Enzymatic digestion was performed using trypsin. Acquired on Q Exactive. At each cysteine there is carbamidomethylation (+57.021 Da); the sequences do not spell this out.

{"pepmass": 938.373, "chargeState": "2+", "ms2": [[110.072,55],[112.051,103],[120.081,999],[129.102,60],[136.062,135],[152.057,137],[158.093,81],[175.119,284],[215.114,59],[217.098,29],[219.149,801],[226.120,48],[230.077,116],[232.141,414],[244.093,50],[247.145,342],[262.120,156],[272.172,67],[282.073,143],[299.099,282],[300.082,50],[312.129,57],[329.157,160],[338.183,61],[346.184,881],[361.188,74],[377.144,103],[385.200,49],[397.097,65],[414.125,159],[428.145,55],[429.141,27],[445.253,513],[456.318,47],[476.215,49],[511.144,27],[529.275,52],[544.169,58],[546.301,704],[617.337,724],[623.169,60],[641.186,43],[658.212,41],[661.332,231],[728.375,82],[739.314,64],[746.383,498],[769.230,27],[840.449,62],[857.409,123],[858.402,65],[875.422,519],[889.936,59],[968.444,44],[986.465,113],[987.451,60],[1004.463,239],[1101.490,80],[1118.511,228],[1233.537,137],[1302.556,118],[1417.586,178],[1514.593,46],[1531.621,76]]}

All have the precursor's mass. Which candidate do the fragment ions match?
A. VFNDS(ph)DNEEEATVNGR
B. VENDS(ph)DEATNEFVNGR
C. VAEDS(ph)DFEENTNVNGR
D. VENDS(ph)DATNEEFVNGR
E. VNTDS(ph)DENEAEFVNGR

A, which is VFNDS(ph)DNEEEATVNGR. Matched b and y ions: 14 for A, 4 for B, 4 for C, 4 for D and 4 for E.

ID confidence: very high, 99%
Fragment assignments: 175.12 [y1 +R]; 232.14 [y2 +G]; 346.18 [y3 +N]; 445.25 [y4 +V]; 546.30 [y5 +T]; 617.34 [y6 +A]; 746.38 [y7 +E]; 875.42 [y8 +E]; 1004.46 [y9 +E]; 1118.51 [y10 +N]; 1233.54 [y11 +D]; 247.15 [b2 +VF]; 361.19 [b3 +N]; 476.22 [b4 +D]; 158.09 [y1-17]; 215.11 [y2-17]; 329.16 [y3-17]; 529.28 [y5-17]; 728.38 [y7-18]; 857.41 [y8-18]; 858.40 [y8-17]; 986.47 [y9-18]; 1101.49 [y10-17]; 1302.56 [y12-98]; 1417.59 [y13-98]; 1531.62 [y14-98]; 219.15 [a2]; 230.08 [int. ND]; 244.09 [int. NE]; 262.12 [int. FN]; 377.14 [int. FND]; 120.08 [Imm-F]